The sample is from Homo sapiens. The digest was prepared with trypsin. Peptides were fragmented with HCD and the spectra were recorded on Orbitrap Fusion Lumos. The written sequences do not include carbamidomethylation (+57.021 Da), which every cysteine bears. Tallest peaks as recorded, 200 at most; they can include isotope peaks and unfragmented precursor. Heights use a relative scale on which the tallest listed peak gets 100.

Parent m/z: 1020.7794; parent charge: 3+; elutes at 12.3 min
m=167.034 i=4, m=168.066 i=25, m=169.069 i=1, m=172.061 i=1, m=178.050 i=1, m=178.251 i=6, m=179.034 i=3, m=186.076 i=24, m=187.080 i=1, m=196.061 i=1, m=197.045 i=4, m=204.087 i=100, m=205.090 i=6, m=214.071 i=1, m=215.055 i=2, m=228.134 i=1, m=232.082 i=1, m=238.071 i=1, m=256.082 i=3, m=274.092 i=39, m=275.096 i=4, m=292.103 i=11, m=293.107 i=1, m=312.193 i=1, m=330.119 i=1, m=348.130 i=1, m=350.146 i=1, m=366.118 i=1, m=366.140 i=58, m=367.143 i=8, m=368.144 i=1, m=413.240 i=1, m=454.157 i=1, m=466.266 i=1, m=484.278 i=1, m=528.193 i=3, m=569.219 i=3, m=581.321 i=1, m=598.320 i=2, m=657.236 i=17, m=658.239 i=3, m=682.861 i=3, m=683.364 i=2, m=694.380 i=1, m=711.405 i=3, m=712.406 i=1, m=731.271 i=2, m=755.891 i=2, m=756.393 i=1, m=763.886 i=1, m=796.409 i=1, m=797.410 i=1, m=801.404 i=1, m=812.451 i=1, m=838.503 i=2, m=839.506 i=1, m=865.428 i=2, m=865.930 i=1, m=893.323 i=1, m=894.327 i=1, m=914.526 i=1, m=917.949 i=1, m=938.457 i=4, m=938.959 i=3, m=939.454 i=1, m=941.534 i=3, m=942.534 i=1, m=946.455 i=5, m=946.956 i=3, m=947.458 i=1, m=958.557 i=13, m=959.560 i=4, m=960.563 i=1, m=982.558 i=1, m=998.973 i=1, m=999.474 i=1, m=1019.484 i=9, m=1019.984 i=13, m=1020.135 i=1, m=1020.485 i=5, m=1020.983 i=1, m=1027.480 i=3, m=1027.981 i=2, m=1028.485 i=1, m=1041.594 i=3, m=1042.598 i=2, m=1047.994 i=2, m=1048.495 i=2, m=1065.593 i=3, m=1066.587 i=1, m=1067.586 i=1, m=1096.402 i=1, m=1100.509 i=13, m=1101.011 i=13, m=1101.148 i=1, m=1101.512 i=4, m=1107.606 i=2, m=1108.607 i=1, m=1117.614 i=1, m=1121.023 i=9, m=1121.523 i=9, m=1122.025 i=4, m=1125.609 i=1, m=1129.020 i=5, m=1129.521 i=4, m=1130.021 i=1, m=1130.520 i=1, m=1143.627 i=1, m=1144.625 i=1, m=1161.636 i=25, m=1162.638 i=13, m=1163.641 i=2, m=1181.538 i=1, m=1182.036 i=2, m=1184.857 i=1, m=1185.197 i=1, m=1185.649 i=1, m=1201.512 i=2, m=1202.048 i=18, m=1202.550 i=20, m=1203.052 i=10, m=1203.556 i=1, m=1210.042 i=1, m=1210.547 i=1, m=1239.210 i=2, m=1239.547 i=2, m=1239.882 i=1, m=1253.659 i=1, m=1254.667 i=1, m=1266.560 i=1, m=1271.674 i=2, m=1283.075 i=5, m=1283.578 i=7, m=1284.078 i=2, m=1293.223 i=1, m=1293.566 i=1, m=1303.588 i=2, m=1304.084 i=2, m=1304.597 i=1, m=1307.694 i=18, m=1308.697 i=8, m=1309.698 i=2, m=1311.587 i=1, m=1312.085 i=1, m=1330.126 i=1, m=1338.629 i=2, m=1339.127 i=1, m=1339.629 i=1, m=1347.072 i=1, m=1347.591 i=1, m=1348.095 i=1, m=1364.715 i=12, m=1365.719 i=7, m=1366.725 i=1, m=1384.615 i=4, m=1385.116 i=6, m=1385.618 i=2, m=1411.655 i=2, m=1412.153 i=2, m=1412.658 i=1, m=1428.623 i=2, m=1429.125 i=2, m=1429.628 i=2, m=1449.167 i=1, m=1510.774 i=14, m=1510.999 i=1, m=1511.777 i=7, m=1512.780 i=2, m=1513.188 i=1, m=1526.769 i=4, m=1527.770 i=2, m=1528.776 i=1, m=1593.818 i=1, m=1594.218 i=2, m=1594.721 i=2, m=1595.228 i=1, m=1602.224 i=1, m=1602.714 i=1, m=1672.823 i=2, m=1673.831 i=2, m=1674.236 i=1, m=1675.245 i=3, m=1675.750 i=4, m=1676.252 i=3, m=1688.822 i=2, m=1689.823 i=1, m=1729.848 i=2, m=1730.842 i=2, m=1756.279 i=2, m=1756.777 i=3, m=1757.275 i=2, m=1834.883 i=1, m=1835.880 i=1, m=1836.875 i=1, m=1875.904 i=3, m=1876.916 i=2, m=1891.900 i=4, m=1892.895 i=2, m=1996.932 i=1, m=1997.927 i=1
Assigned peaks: 484.278 (b5), 598.320 (b6), 711.405 (b7), 812.451 (b8), 694.380 (b7-17), 168.066 (ox HexNAc-2H2O), 186.076 (ox HexNAc-H2O), 204.087 (ox HexNAc), 274.092 (ox NeuAc-H2O), 292.103 (ox NeuAc), 366.140 (ox HexHexNAc), 528.193 (ox Hex2HexNAc), 581.321 (Y1(2+)), 657.236 (ox HexHexNAcNeuAc), 682.861 (Y2(2+)), 755.891 (Y2+Fuc(2+)), 763.886 (Y3(2+)), 958.557 (Y0), 1161.636 (Y1), 1307.694 (Y1+Fuc), 1364.715 (Y2), 1510.774 (Y2+Fuc), 1526.769 (Y3), 1688.822 (Y4), 228.134 (internal NI), 312.193 (internal PLT), 169.069 (ox HexNAc-2H2O iso1), 187.080 (ox HexNAc-H2O iso1), 205.090 (ox HexNAc iso1), 275.096 (ox NeuAc-H2O iso1), 293.107 (ox NeuAc iso1), 367.143 (ox HexHexNAc iso1), 368.144 (ox HexHexNAc iso2), 658.239 (ox HexHexNAcNeuAc iso1), 683.364 (Y2(2+) iso1), 712.406 (b7 iso1), 756.393 (Y2+Fuc(2+) iso1), 959.560 (Y0 iso1), 960.563 (Y0 iso2), 1162.638 (Y1 iso1), 1163.641 (Y1 iso2), 1308.697 (Y1+Fuc iso1), 1309.698 (Y1+Fuc iso2), 1365.719 (Y2 iso1), 1366.725 (Y2 iso2), 1511.777 (Y2+Fuc iso1), 1512.780 (Y2+Fuc iso2), 1527.770 (Y3 iso1), 1528.776 (Y3 iso2), 1689.823 (Y4 iso1)
Interpretation: TPLTAN[Glycan:HexNAc5Hex4Fuc1NeuAc1]ITK at M+1 [90%]
Modified residues: an N-glycan of composition HexNAc5Hex4Fuc1NeuAc1 on N6
Chemical formula: C123H207N17O71
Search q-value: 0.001